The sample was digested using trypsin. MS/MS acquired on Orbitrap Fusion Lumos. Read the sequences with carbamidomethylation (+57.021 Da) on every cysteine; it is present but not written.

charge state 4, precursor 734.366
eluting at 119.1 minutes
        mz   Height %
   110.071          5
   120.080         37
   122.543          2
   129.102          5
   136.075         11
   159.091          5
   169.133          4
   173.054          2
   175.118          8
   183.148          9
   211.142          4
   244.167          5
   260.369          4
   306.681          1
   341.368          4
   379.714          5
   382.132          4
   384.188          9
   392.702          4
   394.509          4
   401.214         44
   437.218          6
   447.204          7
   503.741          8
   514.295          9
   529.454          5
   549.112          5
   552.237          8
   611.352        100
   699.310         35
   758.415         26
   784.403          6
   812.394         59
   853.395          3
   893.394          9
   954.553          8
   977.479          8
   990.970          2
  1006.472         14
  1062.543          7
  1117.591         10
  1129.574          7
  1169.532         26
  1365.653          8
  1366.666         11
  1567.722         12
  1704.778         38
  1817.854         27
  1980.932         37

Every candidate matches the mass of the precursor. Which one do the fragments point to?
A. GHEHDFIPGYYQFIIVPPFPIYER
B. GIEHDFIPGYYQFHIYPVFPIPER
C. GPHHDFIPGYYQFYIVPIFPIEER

Option B. Match counts for b and y ions: 5 for A, 17 for B and 1 for C.

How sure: 90%
Peak labels: {"y1": 175.12, "y3": 401.21, "y4": 514.30, "y5": 611.35, "y6": 758.42, "y6^2+": 379.71, "y8": 954.55, "y9": 1117.59, "b4": 437.22, "b5": 552.24, "b6": 699.31, "b7": 812.39, "b13": 1567.72, "b14": 1704.78, "b15": 1817.85, "b16": 1980.93, "b16^2+": 990.97, "y3-NH3": 384.19, "a7": 784.40, "int IP-CO": 183.15, "int IP": 211.14, "imm(H)": 110.07, "imm(F)": 120.08, "imm(Y)": 136.08}